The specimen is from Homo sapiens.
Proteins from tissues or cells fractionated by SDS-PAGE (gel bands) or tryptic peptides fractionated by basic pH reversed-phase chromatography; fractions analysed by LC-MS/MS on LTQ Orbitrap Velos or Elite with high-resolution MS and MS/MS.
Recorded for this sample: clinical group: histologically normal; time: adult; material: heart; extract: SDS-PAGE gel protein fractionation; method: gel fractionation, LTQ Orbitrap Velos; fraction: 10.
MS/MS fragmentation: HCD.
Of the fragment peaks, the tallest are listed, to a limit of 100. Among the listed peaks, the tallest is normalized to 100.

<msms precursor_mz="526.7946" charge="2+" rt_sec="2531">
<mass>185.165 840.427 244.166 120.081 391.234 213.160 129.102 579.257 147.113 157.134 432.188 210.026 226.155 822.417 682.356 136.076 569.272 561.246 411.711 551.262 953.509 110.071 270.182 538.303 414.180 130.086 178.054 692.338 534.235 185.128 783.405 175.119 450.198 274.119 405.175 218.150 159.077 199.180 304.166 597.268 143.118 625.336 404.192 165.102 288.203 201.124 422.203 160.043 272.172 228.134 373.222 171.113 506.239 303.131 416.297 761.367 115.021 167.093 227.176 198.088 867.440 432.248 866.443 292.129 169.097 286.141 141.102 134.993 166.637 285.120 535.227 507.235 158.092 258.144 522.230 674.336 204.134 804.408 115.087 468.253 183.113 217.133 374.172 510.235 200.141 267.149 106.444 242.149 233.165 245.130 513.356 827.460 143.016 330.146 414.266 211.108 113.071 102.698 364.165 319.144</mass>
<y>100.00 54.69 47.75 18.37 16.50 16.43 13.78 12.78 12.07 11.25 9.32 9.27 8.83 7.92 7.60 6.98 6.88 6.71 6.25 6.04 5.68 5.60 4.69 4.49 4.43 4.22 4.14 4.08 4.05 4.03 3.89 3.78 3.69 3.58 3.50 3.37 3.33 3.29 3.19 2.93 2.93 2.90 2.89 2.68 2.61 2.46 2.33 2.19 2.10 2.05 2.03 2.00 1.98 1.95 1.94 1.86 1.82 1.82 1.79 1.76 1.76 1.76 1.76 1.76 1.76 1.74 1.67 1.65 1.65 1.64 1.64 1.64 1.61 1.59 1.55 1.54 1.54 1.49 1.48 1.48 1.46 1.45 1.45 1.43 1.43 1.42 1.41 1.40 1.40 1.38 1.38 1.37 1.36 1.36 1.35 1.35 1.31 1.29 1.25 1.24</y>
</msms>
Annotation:
* 185.165 = a2
* 840.427 = y8
* 244.166 = y2
* 120.081 = immonium F
* 391.234 = y3
* 213.160 = b2
* 129.102 = y1-H2O
* 147.113 = y1
* 226.155 = y2-H2O
* 822.417 = y8-H2O
* 682.356 = y6
* 411.711 = y8-H2O++
* 953.509 = y9
* 270.182 = b3
* 538.303 = y4
* 130.086 = y1-NH3
* 783.405 = y7
* 274.119 = int GSF-H2O
* 159.077 = int GT
* 304.166 = y5-H2O++
* 143.118 = int IG-CO
* 625.336 = y5
* 373.222 = y3-H2O
* 171.113 = int IG
* 303.131 = int GTGS
* 292.129 = int GSF
* 468.253 = y9-H2O++
* 217.133 = int FP-CO
* 245.130 = int FP
Sequences that fit:
1. VIGTGSFFPK | 99%
Mods: none; Formula: C51H77N11O13; Mass error: +4.2 ppm; Matched intensity: 64%; Protein: Four and a half LIM domains protein 1 (FHL1, Q13642); Residues: 135-144; Taxon: Homo sapiens; Neutral mass: 1051.575 Da